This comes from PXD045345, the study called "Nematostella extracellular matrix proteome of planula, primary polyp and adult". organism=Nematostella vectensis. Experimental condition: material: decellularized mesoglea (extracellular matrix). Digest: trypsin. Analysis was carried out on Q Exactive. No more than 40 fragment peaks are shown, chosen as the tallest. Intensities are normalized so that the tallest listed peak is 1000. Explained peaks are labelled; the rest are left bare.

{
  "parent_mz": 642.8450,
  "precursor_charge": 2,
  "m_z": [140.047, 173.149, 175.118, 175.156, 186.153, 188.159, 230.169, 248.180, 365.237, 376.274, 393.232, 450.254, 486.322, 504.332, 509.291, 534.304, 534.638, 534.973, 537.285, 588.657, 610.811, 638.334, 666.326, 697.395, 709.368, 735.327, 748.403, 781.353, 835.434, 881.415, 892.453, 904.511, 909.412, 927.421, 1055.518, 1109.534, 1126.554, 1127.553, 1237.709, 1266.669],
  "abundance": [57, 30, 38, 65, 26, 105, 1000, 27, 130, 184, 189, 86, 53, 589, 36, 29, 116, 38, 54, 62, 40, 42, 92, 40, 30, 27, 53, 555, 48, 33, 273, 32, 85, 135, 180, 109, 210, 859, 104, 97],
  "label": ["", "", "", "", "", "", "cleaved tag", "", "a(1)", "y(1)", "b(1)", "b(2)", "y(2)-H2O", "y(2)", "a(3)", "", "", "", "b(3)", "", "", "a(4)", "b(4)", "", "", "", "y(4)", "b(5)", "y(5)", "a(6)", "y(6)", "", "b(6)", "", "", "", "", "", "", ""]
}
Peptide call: (tmt)-YGSEDQK(tmt) 99%
Theoretical neutral mass: 1283.6763 Da | Mass error: -0.7 ppm | Protein match: Major facilitator superfamily (MFS) profile domain-containing protein (NEMVEDRAFT_v1g177762, A7RGX9) | Position in protein: 415-421 | Taxon: Nematostella vectensis | Precursor neutral mass: 1283.675 Da | Order taken from the database: none